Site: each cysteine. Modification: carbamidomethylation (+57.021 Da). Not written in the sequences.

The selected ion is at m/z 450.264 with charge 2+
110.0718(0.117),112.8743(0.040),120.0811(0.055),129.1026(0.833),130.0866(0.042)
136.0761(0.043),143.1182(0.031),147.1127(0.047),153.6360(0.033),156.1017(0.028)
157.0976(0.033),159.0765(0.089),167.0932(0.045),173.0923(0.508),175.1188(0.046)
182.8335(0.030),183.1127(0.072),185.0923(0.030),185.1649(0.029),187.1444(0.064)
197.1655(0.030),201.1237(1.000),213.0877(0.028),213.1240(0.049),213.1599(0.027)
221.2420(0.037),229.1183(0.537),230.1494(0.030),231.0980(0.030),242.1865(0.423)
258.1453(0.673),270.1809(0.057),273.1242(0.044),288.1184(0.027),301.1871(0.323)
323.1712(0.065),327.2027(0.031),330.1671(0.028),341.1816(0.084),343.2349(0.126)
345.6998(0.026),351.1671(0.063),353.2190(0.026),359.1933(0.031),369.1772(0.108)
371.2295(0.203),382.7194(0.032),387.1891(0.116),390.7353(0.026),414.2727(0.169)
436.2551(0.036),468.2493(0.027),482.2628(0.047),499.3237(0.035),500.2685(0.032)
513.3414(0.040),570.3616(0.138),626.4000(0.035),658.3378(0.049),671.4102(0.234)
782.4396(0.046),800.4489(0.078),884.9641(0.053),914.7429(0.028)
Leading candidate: VETGVIKPG
Conf.: secure
Also possible: none in contention
Elemental formula: C40H70N10O13
Calculated mass: 898.5124 Da
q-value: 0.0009
Protein: Elongation factor 1-alpha (TEF1, P02994)
Taxon: Saccharomyces cerevisiae
Observed mass: 898.513 Da
Cleavage: one end was not made by the enzyme
Order not shown by the fragments: P8-G9
Annotated peaks:
129.1026	GV-CO internal
157.0976	GV internal
159.0765	TG internal
173.0923	y2
185.1649	VI-CO internal
201.1237	a2
213.0877	ET-H2O internal
213.1599	VI internal
229.1183	b2
231.0980	ET internal
242.1865	IK internal
258.1453	TGV internal
270.1809	GVI internal
288.1184	ETG internal
301.1871	y3
327.2027	y7-H2O++
330.1671	b3
359.1933	a4
369.1772	b4-H2O
371.2295	TGVI internal
387.1891	b4
414.2727	y4
468.2493	b5-H2O
513.3414	y5
570.3616	y6
671.4102	y7
782.4396	y8-H2O
800.4489	y8

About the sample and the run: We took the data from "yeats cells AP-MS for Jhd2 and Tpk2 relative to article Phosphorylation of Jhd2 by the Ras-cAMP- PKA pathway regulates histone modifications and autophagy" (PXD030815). Source species: Saccharomyces cerevisiae. Recorded for this sample: material: affinity-purified protein complexes from cell lysate; medium: YPD rich medium; time: grown to OD600 1.0; extract: anti-FLAG or IgG bead affinity purification, on-bead trypsin digest. The proteins had been digested by trypsin. Precursors were fragmented using HCD; instrument: Q Exactive HF.